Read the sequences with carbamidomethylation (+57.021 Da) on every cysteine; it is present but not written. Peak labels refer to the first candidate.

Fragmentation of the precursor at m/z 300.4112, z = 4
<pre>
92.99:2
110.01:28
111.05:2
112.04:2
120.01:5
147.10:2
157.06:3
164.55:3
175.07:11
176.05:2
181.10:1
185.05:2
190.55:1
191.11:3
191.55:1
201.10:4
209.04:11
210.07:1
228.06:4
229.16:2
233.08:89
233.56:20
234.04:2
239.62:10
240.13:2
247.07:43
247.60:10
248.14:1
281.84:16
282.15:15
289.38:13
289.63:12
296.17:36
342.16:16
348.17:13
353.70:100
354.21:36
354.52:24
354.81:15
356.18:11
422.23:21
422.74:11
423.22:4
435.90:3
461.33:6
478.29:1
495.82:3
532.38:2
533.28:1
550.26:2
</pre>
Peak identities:
y1: 175.07
y3^2: 239.62
y5^2: 353.70
y6^2: 422.23
y6^3: 281.84
y7^2: 495.82
b2: 209.04
b3: 356.18
b4^2: 247.07
b2-18: 191.11
imm(H): 110.01
imm(F): 120.01
Candidates, best first: {"HAFHDIFRR": "99%"}
Elemental formula: C55H79N19O12; Calculated mass: 1197.6156 Da; Precursor mass error: +0.1 ppm; Share of listed intensity explained: 42%; Bonds covered: 5 of 8; Protein match: Phosphoribulokinase (BAE27_08340, A0A1E7YM60); Protein positions: 23-31; Neutral mass: 1197.616 Da

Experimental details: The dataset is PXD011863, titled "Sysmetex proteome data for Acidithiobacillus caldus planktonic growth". Taxonomy: Acidithiobacillus caldus. Recorded for this sample: material: planktonic cells. enzyme=trypsin. Data acquired on LTQ Orbitrap Elite. MS2 resolution: low (0.5 m/z tolerance).